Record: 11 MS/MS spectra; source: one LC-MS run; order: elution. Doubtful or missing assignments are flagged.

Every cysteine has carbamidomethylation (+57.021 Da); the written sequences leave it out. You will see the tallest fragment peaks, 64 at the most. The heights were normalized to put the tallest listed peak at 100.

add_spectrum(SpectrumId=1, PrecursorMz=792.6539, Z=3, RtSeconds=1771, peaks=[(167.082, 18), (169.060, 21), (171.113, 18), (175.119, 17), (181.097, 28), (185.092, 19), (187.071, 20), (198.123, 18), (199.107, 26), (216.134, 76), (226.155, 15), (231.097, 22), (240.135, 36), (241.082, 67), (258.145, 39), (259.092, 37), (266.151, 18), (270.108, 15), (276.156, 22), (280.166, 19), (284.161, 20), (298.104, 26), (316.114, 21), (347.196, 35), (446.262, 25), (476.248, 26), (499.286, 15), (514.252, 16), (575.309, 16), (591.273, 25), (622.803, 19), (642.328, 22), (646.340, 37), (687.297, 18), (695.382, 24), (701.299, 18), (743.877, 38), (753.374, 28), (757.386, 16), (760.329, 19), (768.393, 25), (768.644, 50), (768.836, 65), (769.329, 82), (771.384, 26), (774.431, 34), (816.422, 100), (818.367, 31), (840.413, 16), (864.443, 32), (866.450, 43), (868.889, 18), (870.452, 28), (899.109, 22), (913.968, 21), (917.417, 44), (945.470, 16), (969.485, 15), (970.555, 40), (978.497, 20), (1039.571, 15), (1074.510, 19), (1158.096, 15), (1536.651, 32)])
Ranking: {"EGEEPTVYS[Phospho]DDEEPKDETAR": 0.99}
Modifications: phosphorylation on S9
Elemental formula: C94H143N24O46P
Calculated mass: 2374.9326 Da
Matched intensity: 24%
Bonds covered: 8 of 19
Species: Mus musculus
Explained peaks: 169.060 is b2-H2O+ | 175.119 is y1+ | 187.071 is b2+ | 298.104 is b3-H2O+ | 316.114 is b3+ | 476.248 is y4+ | 591.273 is y5+ | 687.297 is y12-H3PO4++ | 816.422 is y7+ | 818.367 is y14-H3PO4++ | 868.889 is y15-H3PO4++ | 917.417 is y16-H3PO4++ | 945.470 is y8+ | 1074.510 is y9+ | 1536.651 is y13-H3PO4+

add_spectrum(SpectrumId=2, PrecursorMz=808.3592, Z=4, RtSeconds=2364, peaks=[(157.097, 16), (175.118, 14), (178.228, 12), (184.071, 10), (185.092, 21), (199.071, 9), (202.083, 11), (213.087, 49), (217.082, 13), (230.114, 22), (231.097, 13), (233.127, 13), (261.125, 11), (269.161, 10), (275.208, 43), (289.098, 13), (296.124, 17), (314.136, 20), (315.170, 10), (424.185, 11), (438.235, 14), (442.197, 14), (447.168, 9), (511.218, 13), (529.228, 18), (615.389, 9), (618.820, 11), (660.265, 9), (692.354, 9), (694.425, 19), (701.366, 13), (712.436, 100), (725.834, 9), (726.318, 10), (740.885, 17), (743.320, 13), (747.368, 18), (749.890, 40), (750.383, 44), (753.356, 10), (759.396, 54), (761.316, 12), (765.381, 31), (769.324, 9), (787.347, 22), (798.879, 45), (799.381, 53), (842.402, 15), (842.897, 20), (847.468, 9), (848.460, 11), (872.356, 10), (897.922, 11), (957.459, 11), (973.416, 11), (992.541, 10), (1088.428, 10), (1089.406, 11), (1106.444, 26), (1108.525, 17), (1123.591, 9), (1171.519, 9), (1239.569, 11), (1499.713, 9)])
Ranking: {"GGSLGCQTETDPDTQSPPYMGATS[Phospho]PPKDKK": 0.75, "GGSLGCQTETDPDTQSPPYMGAT[Phospho]SPPKDKK": 0.15}
The peaks do not settle the modification site.
Species: Mus musculus
Explained peaks, taking the likeliest candidate: 184.071 is b3-H2O+ | 202.083 is b3+ | 230.114 is internal GAT | 275.208 is y2+ | 296.124 is internal TDP-H2O | 314.136 is internal TDP | 315.170 is b4+ | 438.235 is internal PPKD | 442.197 is internal PDTQ | 447.168 is internal GCQT | 529.228 is internal PDTQS | 615.389 is y5+ | 660.265 is b7+ | 694.425 is y6-H2O+ | 701.366 is y13-H3PO4++ | 712.436 is y6+ | 743.320 is b8-H2O+ | 749.890 is y14-H3PO4++ | 761.316 is b8+ | 798.879 is y14++ | 799.381 is y14++ M+1 | 842.402 is y15++ | 842.897 is y15++ M+1 | 872.356 is b9-H2O+ | 897.922 is y16-NH3++ | 973.416 is b10-H2O+ | 1088.428 is b11-H2O+ | 1089.406 is b11-NH3+ | 1106.444 is b11+ | 1108.525 is y10+ | 1239.569 is y11+ | 1499.713 is y13+

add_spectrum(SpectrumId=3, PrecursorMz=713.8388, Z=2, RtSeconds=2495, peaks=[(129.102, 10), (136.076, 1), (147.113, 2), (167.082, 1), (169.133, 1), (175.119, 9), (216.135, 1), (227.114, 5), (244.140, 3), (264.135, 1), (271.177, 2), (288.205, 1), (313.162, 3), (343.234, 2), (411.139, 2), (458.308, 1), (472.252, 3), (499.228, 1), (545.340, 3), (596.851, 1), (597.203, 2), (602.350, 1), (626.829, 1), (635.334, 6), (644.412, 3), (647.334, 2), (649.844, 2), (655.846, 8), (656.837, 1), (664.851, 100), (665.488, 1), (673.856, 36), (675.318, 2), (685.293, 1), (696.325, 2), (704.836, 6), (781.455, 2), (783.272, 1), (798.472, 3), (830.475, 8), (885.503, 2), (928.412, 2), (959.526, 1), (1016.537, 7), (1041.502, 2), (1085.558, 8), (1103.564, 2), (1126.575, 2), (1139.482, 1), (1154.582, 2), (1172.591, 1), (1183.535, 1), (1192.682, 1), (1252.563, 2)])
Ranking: {"SRS[Phospho]GEGEVSGLLR": 0.99}
Modifications: phosphorylation on S3
Elemental formula: C54H96N19O24P
Calculated mass: 1425.6613 Da
Matched intensity: 65%
Bonds covered: 9 of 12
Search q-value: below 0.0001
Species: Mus musculus
Explained peaks: 175.119 is y1+ | 227.114 is b2-NH3+ | 244.140 is b2+ | 271.177 is y2-NH3+ | 288.205 is y2+ | 313.162 is b3-H3PO4+ | 411.139 is b3+ | 458.308 is y4+ | 499.228 is b5-H3PO4+ | 545.340 is y5+ | 597.203 is b5+ | 644.412 is y6+ | 664.851 is prec-H3PO4++ | 685.293 is b7-H3PO4+ | 704.836 is prec-H2O++ | 783.272 is b7+ | 830.475 is y8+ | 928.412 is b10-H3PO4+ | 959.526 is y9+ | 1016.537 is y10+ | 1041.502 is b11-H3PO4+ | 1085.558 is y11-H3PO4+ | 1139.482 is b11+ | 1154.582 is b12-H3PO4+ | 1183.535 is y11+ | 1252.563 is b12+

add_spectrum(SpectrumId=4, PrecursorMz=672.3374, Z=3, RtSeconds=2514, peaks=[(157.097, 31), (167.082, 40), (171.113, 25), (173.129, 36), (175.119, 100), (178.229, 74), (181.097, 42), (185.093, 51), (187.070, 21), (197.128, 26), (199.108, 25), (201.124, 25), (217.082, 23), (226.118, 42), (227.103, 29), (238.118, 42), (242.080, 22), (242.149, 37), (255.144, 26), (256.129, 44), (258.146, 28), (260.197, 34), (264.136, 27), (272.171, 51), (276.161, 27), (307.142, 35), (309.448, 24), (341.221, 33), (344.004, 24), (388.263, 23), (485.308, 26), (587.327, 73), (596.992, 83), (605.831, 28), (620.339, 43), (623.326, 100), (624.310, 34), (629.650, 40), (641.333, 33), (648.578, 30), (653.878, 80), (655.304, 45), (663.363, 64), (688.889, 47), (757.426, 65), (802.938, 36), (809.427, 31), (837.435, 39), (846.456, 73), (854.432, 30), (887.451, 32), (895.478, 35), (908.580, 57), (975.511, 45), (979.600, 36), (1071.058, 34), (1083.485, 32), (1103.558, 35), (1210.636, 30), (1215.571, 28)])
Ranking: {"GAPSASAS[Phospho]PTEAGPLRPQIK": 0.60, "GAPSAS[Phospho]ASPTEAGPLRPQIK": 0.30}
The peaks do not settle the modification site.
Species: Mus musculus
Explained peaks, taking the likeliest candidate: 226.118 is b3+ | 260.197 is y2+ | 485.308 is y4+ | 629.650 is y18+++ | 653.878 is y12++ | 802.938 is y16-H3PO4++ | 846.456 is y17-H3PO4++ | 979.600 is y9+

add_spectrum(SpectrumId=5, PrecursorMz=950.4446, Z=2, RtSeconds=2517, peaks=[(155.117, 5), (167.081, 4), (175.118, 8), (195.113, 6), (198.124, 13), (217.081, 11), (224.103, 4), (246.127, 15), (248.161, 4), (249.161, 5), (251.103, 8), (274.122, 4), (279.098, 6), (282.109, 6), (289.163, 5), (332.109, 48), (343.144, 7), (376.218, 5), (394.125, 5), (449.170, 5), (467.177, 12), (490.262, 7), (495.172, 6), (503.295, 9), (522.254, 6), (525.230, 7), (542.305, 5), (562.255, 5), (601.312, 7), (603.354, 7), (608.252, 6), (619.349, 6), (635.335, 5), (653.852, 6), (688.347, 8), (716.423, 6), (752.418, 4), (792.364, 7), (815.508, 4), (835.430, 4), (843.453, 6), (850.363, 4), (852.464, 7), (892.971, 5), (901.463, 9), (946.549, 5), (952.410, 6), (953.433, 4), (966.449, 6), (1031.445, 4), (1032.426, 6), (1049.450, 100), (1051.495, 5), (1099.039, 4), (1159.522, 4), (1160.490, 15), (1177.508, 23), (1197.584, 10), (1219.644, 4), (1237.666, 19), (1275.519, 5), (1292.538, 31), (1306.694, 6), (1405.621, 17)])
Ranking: {"IS[Phospho]SKS[Phospho]PGHMVILNQTK": 0.50, "ISS[Phospho]KS[Phospho]PGHMVILNQTK": 0.45}
The peaks do not settle the modification site.
Species: Mus musculus
Explained peaks, taking the likeliest candidate: 248.161 is y2+ | 376.218 is y3+ | 490.262 is y4+ | 542.305 is y9++ | 603.354 is y5+ | 619.349 is y11++ | 653.852 is y12-H3PO4++ | 716.423 is y6+ | 815.508 is y7+ | 901.463 is prec-H3PO4++ | 946.549 is y8+ | 1219.644 is y11-H2O+ | 1237.666 is y11+ | 1306.694 is y12-H3PO4+
Probable second peptide in the scan: TDDYLDQPCCETINR, 2+, precursor 950.40. Ions: 175.118 is y1+ | 217.081 is b2+ | 289.163 is y2+ | 332.109 is b3+ | 495.172 is b4+ | 503.295 is y4+ | 792.364 is y6+ | 1049.450 is y8+ | 1177.508 is y9+ | 1292.538 is y10+ | 1405.621 is y11+

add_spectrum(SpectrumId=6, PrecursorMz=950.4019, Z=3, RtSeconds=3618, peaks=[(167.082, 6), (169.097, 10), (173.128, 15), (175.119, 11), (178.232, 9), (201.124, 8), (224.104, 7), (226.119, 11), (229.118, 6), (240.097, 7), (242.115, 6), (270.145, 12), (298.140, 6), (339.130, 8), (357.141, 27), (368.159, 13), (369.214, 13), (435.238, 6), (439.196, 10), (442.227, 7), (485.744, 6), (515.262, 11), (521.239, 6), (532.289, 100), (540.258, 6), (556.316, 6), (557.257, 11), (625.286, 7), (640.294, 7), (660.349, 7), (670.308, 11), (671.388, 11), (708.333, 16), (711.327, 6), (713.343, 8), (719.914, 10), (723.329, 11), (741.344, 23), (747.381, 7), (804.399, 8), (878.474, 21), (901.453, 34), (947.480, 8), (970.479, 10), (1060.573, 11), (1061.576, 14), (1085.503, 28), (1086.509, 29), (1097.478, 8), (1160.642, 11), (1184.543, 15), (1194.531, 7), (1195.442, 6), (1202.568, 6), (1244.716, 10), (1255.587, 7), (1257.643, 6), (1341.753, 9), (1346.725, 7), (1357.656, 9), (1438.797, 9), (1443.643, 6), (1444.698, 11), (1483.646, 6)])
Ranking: {"TVS[Phospho]VEGDAPGSDLSTAVDS[Phospho]PGSQPPYR": 0.65, "TVSVEGDAPGS[Phospho]DLSTAVDS[Phospho]PGSQPPYR": 0.15, "TVSVEGDAPGSDLS[Phospho]TAVDS[Phospho]PGSQPPYR": 0.10, "TVSVEGDAPGSDLST[Phospho]AVDS[Phospho]PGSQPPYR": 0.05}
The peaks do not settle the modification site.
Species: Mus musculus
Explained peaks, taking the likeliest candidate: 169.097 is internal AP | 173.128 is a2+ | 175.119 is y1+ | 201.124 is b2+ | 224.104 is internal PGS-H2O | 226.119 is internal QP | 229.118 is internal VE | 242.115 is internal PGS | 270.145 is b3-H3PO4+ | 357.141 is internal PGSD | 369.214 is b4-H3PO4+ | 435.238 is y3+ | 442.227 is y8-H2O++ | 485.744 is y9-H3PO4++ | 515.262 is y4-NH3+ | 532.289 is y4+ | 557.257 is internal PGSDLS | 660.349 is y5+ | 670.308 is b7-H3PO4+ | 741.344 is b8-H3PO4+ | 747.381 is y6+ | 804.399 is y7+ | 901.453 is y8+ | 970.479 is y9-H3PO4+ | 1085.503 is y10-H3PO4+ | 1086.509 is y10-H3PO4+ M+1 | 1097.478 is b12-H3PO4+ | 1195.442 is b12+

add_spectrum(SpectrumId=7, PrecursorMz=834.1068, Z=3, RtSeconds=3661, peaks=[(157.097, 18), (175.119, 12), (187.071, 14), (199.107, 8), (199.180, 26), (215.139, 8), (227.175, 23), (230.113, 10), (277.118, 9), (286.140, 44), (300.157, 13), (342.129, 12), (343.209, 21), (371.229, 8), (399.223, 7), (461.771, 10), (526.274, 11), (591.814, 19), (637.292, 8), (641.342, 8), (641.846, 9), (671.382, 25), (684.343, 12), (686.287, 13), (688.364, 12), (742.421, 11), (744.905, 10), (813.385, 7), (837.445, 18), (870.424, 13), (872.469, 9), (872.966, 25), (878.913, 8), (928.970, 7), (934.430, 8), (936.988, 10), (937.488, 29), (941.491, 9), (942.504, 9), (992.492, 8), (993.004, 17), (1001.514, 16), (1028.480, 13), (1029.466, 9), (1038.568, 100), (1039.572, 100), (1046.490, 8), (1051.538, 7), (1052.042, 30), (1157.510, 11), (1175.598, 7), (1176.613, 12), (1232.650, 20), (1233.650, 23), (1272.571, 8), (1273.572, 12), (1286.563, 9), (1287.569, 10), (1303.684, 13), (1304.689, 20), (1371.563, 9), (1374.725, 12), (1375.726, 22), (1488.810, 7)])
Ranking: {"VGELTQEANALAAGHPAQAPAINTR": 0.99}
Modifications: none
Elemental formula: C106H174N34O36
Calculated mass: 2499.2830 Da
Matched intensity: 44%
Bonds covered: 12 of 24
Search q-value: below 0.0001
Species: Mus musculus
Explained peaks: 157.097 is b2+ | 175.119 is y1+ | 286.140 is b3+ | 300.157 is internal GEL | 371.229 is a4+ | 399.223 is b4+ | 671.382 is y6+ | 742.421 is y7+ | 872.469 is y18++ | 936.988 is y19++ | 1038.568 is y10+ | 1039.572 is y10+ M+1 | 1051.538 is y21++ | 1232.650 is y12+ | 1233.650 is y12+ M+1 | 1303.684 is y13+ | 1304.689 is y13+ M+1 | 1374.725 is y14+

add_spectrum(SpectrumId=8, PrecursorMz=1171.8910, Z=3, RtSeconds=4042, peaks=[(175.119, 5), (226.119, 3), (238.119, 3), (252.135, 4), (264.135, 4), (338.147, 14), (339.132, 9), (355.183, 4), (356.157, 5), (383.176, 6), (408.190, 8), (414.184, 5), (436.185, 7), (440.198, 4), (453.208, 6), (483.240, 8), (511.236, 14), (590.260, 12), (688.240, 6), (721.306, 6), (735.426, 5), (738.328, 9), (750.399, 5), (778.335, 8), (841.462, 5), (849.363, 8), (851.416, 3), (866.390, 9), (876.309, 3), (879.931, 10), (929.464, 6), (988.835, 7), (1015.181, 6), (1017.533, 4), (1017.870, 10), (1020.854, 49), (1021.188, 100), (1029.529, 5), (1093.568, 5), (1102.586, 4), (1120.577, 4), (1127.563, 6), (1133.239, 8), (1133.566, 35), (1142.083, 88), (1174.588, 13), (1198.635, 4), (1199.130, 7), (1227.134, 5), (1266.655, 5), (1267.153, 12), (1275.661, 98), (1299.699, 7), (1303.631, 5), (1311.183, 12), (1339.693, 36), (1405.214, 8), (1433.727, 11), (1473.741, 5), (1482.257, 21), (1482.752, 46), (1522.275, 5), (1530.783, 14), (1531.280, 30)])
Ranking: {"QSGT[Phospho]PPGMGAPGIPGASIVGGAGGREPSTTSGGGQLNR": 0.65, "QS[Phospho]GTPPGMGAPGIPGASIVGGAGGREPSTTSGGGQLNR": 0.25}
The peaks do not settle the modification site.
Species: Mus musculus
Explained peaks, taking the likeliest candidate: 175.119 is y1+ | 226.119 is internal GAP | 252.135 is internal PPG | 356.157 is b4-H3PO4+ | 383.176 is internal PPGM | 414.184 is internal PGMGA | 440.198 is internal PPGMG | 453.208 is b5-H3PO4+ | 511.236 is internal PPGMGA | 688.240 is b7-NH3+ | 738.328 is b8-H3PO4+ | 851.416 is y18++ | 866.390 is b10-H3PO4+ | 876.309 is b9-NH3+ | 879.931 is y19++ | 929.464 is y20++ | 1029.529 is y22++ | 1093.568 is y24++ | 1133.566 is y25-NH3++ | 1142.083 is y25++ | 1174.588 is y12+ | 1198.635 is y26++ | 1199.130 is y26++ M+1 | 1227.134 is y27++ | 1266.655 is y28-H2O++ | 1267.153 is y28-NH3++ | 1275.661 is y28++ | 1303.631 is y13+ | 1311.183 is y29++ | 1339.693 is y30++ | 1405.214 is y31++ | 1433.727 is y32++ | 1473.741 is y33-NH3++ | 1482.257 is y33++ | 1482.752 is y33++ M+1 | 1522.275 is y34-NH3++ | 1530.783 is y34++ | 1531.280 is y34++ M+1

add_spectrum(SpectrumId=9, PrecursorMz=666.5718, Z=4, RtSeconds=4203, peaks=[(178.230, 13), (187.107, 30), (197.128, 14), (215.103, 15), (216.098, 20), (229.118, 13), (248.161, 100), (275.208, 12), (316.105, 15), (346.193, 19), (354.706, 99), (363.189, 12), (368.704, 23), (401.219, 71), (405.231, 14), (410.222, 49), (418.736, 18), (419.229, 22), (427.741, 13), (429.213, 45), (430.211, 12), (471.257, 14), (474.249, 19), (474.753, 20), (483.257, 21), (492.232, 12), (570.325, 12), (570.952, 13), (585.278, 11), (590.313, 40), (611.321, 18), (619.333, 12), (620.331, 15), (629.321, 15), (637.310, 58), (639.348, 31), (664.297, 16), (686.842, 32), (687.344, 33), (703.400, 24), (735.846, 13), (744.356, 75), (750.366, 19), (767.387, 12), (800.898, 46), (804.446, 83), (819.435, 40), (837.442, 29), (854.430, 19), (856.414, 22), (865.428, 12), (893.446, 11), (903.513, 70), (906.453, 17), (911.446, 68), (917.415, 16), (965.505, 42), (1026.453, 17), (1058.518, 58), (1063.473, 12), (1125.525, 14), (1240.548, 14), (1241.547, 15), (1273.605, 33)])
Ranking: {"KLGGDVS[Phospho]PTQIDVSQFGSFKEDTK": 0.99}
Modifications: phosphorylation on S7
Elemental formula: C113H180N29O43P
Calculated mass: 2662.2527 Da
Matched intensity: 54%
Bonds covered: 14 of 23
Species: Mus musculus
Explained peaks: 187.107 is internal VS | 215.103 is internal DV | 216.098 is internal SQ | 229.118 is internal ID | 248.161 is y2+ | 363.189 is y3+ | 368.704 is b8-H3PO4++ | 419.229 is b9-H3PO4++ | 471.257 is b5+ | 483.257 is b10-H3PO4++ | 492.232 is y4+ | 570.325 is b6+ | 585.278 is y10-NH3++ | 620.331 is y5+ | 637.310 is y11++ | 639.348 is b7-H3PO4+ | 686.842 is y12++ | 687.344 is y12++ M+1 | 735.846 is y13-NH3++ | 744.356 is y13++ | 750.366 is y6-NH3+ | 767.387 is y6+ | 800.898 is y14++ | 837.442 is b9-H3PO4+ | 854.430 is y7+ | 856.414 is y15-NH3++ | 893.446 is y8-H2O+ | 906.453 is y16-H2O++ | 911.446 is y8+ | 917.415 is b9-H2O+ | 965.505 is b10-H3PO4+ | 1058.518 is y9+ | 1063.473 is b10+ | 1273.605 is y11+

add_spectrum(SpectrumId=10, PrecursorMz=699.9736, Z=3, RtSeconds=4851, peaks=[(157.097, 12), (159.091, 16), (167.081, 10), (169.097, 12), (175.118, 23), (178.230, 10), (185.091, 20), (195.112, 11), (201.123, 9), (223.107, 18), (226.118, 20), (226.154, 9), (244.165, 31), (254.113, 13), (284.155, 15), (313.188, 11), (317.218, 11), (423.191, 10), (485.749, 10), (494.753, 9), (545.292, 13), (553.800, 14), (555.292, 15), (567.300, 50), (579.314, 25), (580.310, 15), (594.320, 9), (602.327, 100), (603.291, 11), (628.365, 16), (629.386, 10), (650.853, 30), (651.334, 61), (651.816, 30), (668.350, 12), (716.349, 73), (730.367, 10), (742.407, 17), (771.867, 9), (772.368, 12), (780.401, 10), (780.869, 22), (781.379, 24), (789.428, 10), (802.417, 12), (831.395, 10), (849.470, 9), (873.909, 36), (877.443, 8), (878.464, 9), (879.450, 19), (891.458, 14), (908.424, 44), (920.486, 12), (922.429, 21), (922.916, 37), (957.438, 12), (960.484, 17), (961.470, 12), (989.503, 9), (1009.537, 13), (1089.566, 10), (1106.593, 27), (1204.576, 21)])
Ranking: {"SPS[Phospho]WEPFRDWYPAHSR": 0.80, "S[Phospho]PSWEPFRDWYPAHSR": 0.05}
The peaks do not settle the modification site.
Species: Mus musculus
Explained peaks, taking the likeliest candidate: 157.097 is a2+ | 159.091 is imm W | 167.081 is b2-H2O+ | 175.118 is y1+ | 185.091 is b2+ | 254.113 is b3-H3PO4+ | 284.155 is y5++ | 567.300 is y5+ | 716.349 is y11++ | 730.367 is y6+ | 771.867 is y12-H2O++ | 772.368 is y12-NH3++ | 780.869 is y12++ | 873.909 is y13++ | 908.424 is y14-H3PO4++

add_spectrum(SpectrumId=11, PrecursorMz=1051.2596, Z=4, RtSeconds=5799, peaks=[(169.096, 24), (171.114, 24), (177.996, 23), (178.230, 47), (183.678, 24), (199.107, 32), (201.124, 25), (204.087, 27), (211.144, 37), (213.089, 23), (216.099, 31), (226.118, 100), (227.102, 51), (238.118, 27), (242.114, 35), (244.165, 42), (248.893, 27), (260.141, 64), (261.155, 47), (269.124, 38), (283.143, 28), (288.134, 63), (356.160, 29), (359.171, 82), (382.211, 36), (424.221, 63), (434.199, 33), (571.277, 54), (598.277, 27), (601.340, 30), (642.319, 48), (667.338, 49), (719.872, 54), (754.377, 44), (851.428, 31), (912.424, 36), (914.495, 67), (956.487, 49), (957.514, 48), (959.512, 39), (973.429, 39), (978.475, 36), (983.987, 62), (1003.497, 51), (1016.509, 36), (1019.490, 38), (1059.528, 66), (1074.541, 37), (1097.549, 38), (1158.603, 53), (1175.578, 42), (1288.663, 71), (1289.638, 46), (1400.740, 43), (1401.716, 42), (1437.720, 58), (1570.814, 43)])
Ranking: {"TWAVSSVDTVLS[Phospho]PTSPGNLPQPESFSPPSSISNIAFYNK": 0.15, "TWAVSSVDTVLSPTSPGNLPQPESFS[Phospho]PPSSISNIAFYNK": 0.15, "TWAVS[Phospho]SVDTVLSPTSPGNLPQPESFSPPSSISNIAFYNK": 0.10, "TWAVSS[Phospho]VDTVLSPTSPGNLPQPESFSPPSSISNIAFYNK": 0.10}
The peaks do not settle the modification site.
Explained peaks, taking the likeliest candidate: 242.114 is internal SPG | 260.141 is a2+ | 261.155 is y2+ | 269.124 is internal PGN | 288.134 is b2+ | 359.171 is b3+ | 382.211 is internal PGNL | 424.221 is y3+ | 571.277 is y4+ | 642.319 is y5+ | 754.377 is y14-NH3++ | 956.487 is y8+ | 983.987 is y18-H2O++ | 1437.720 is y13+

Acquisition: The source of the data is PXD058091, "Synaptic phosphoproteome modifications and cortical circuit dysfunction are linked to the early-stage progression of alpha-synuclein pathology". Sample origin: Mus musculus. Sample details: strain: C57; material: sensorimotor cortex homogenate; treatment: monomeric alpha-synuclein (control); time: 3 months post-injection; extract: phosphopeptide enrichment (PolyMAC). Cleaved with trypsin. Data were collected with HCD fragmentation on Orbitrap Fusion Lumos.